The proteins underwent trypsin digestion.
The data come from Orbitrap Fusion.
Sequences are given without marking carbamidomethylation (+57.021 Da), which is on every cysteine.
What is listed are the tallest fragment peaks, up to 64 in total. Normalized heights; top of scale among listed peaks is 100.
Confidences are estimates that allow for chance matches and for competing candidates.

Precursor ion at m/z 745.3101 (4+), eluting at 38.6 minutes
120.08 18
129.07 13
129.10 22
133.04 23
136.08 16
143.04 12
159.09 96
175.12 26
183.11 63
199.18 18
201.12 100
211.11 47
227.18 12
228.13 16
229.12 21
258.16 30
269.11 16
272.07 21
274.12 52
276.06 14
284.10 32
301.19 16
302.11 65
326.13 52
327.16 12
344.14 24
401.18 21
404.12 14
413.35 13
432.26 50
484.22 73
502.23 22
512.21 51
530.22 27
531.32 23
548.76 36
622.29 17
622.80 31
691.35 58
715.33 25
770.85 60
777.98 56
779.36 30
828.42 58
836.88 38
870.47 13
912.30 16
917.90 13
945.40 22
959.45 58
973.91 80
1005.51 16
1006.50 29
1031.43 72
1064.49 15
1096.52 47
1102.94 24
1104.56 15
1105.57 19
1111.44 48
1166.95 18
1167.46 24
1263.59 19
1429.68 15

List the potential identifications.
EVDWVQCDGGCDQWFHMHCVGLSR
Estimated probability: 0.99
Alternatives: -

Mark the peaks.
120.08 imm(F), 133.04 imm(C(cam)), 159.09 imm(W), 175.12 y1, 201.12 a2, 211.11 b2-H2O, 228.13 int. VQ, 229.12 b2, 269.11 int. HM, 274.12 int. DW-CO, 276.06 int. CD, 302.11 int. DW, 326.13 b3-H2O, 344.14 b3, 401.18 int. VDW, 404.12 int. QCD, 432.26 y4, 502.23 a4, 512.21 b4-H2O, 530.22 b4, 531.32 y5, 548.76 y9^2, 622.29 y10^2, 691.35 y6, 715.33 y11^2, 770.85 y12-NH3^2, 779.36 y12^2, 828.42 y7, 836.88 y13^2, 945.40 y15^2, 959.45 y8, 973.91 y16^2, 1031.43 y17^2, 1096.52 y9, 1102.94 y18-NH3^2, 1111.44 y18^2, 1166.95 y19-NH3^2

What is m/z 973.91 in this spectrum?
The peak at m/z 973.91 comes from y16^2, that is, the last 16 residues (GGCDQWFHMHCVGLSR), charge 2+.